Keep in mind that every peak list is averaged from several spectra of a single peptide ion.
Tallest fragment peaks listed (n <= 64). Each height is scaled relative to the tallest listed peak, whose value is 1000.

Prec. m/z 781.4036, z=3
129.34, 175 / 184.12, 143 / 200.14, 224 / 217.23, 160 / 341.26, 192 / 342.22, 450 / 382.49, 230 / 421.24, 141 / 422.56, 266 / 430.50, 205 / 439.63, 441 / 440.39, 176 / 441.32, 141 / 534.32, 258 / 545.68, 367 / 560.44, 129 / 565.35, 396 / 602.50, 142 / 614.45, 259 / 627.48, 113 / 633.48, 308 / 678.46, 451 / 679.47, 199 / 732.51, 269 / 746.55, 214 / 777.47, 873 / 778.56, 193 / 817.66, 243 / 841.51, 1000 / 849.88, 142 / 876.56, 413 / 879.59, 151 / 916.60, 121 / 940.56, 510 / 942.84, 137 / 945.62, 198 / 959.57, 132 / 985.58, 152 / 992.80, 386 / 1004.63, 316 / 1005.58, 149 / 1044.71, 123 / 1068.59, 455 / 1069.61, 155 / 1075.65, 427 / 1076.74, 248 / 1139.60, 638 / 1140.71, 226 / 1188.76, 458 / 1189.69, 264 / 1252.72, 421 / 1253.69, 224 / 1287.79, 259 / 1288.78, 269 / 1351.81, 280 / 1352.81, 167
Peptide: NPFVGEPHLVLAQVYLNM[Oxidation]ER
Match probability: 99%
Other candidates: n/a
Molecular formula: C106H164N28O30S
Matched intensity: 48%
Order not shown by the fragments: N1-F3, V4-E6, P7-L9, N17-R20
Explained peaks:
841.51 y6+
1139.60 y9+
940.56 y7+
1068.59 y8+
678.46 y5+
342.22 b3-NH3+
1075.65 b19-H2O++
1252.72 y10+
565.35 y4+
992.80 y17++
545.68 b10++
1351.81 y11+
1140.71 y9+ M+1
1253.69 y10+ M+1
679.47 y5+ M+1
341.26 b3-H2O+
1352.81 y11+ M+1
1069.61 y8+ M+1
184.12 a2+
602.50 b11++
849.88 y14++
421.24 y6++

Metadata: Species: Zea mays. Fragment ions were generated by HCD. Expect fragment mass errors of up to 0.5 m/z.